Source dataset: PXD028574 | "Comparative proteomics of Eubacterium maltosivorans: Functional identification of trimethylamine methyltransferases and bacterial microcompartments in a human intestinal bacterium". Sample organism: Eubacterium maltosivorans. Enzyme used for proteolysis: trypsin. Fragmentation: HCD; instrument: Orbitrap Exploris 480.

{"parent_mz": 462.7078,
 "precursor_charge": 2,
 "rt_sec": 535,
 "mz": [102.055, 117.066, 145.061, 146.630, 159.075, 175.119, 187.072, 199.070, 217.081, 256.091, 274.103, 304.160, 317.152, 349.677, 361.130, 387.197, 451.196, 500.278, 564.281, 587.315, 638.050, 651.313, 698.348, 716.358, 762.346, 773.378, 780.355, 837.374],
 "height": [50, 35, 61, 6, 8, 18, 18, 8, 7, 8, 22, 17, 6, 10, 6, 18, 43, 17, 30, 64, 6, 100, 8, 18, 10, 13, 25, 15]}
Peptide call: SGESIM(ox)ER, 99%
Mods: oxidation on M6; Chemical formula: C35H61N11O16S; Precursor error: -0.9 ppm; Intensity explained: 95%; Bonds covered: 7 of 7; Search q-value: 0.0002; Protein's organism: Eubacterium maltosivorans; Stretches of unproven order: none
Ions assigned: {"y1": 175.119, "y2": 304.160, "y3": 451.196, "y4": 564.281, "y5": 651.313, "y6": 780.355, "y7": 837.374, "b2": 145.061, "b3": 274.103, "b4": 361.130, "y3-64": 387.197, "y4-64": 500.278, "y5-64": 587.315, "y5-18^2+": 317.152, "y6-64": 716.358, "y6-18": 762.346, "y7-64": 773.378, "b3-18": 256.091, "a2": 117.066, "internal GE-28": 159.075, "internal GE": 187.072, "internal ES-18": 199.070, "internal ES": 217.081, "E immonium": 102.055}